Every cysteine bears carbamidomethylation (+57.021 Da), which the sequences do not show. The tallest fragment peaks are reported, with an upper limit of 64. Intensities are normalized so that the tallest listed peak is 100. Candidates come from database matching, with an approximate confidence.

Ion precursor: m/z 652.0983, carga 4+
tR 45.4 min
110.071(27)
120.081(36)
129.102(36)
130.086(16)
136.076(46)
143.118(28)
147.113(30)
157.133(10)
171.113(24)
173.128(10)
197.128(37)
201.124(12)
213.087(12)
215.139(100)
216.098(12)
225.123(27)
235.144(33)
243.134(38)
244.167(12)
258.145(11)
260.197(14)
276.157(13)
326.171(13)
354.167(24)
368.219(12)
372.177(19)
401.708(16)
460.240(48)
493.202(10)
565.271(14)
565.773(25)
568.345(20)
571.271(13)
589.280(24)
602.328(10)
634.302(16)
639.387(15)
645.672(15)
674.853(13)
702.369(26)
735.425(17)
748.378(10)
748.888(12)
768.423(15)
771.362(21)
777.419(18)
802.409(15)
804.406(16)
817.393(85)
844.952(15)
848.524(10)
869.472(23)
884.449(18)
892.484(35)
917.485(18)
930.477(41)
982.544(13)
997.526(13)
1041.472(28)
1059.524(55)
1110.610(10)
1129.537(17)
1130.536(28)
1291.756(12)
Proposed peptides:
  LAHRVSALEDQQFLIIHATADEK (0.90)
Modified residues: none; Error: -0.7 ppm; Explained intensity: 24%; Bonds covered: 10 of 22
Peak assignments: 129.10 (y1-H2O+); 120.08 (imm F); 147.11 (y1+); 110.07 (imm H); 771.36 (y7+); 777.42 (b21+++); 884.45 (y8+); 735.43 (b7+); 130.09 (y1-NH3+); 634.30 (y6+); 997.53 (y9+); 276.16 (y2+); 674.85 (b12++); 748.89 (y13-NH3++); 368.22 (b7++); 258.15 (y2-H2O+); 848.52 (b8+); 748.38 (b13++); 157.13 (a2+); 1110.61 (y10+)
Probably mixed in: EIEIDIEPTDK (2+, m/z 651.32): 243.13 (b2+); 372.18 (b3+); 460.24 (y4+); 589.28 (y5+); 702.37 (y6+); 817.39 (y7+); 930.48 (y8+); 1059.52 (y9+)

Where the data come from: The study's record names Homo sapiens and Mus musculus. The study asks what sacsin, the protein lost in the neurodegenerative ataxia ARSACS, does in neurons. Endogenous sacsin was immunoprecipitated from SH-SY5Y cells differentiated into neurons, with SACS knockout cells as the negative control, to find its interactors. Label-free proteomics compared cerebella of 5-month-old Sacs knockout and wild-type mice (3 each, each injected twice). Proteins were subjected to digestion with trypsin. Fragment ions were generated by HCD.